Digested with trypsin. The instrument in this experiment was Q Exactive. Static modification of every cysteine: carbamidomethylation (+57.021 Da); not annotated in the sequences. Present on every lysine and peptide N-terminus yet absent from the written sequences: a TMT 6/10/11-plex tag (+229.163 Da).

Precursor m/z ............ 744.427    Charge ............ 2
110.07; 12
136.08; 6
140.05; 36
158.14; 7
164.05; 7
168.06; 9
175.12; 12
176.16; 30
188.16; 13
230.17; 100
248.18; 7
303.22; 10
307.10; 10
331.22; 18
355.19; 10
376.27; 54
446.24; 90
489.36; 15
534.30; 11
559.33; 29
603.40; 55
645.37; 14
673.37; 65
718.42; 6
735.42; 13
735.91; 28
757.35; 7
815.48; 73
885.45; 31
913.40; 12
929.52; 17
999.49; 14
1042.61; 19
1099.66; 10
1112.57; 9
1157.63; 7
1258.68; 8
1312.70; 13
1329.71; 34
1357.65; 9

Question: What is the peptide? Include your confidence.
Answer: TDLNPDNLK
How sure: almost certain

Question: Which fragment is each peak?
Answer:
m/z 230.17: tag ion
m/z 446.24: b2+
m/z 815.48: y5+
m/z 673.37: b4+
m/z 603.40: y3+
m/z 376.27: y1+
m/z 885.45: b6+
m/z 559.33: b3+
m/z 735.91: precursor-NH3++
m/z 1042.61: y7+
m/z 331.22: b1+
m/z 929.52: y6+
m/z 489.36: y2+
m/z 999.49: b7+
m/z 645.37: a4+
m/z 735.42: precursor-H2O++
m/z 303.22: a1+
m/z 1112.57: b8+
m/z 1157.63: y8+
m/z 718.42: y4+

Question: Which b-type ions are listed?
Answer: b1, b2, b3, b4, b6, b7 and b8.

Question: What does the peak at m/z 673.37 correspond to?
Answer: Assignment for m/z 673.37: b4+, i.e. the first 4 residues (TDLN), charge 1+.

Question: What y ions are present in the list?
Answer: y1, y2, y3, y4, y5, y6, y7 and y8.

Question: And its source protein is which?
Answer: creatine kinase (cytoplasmic creatine kinase, A7RQU9), residues 105 to 113.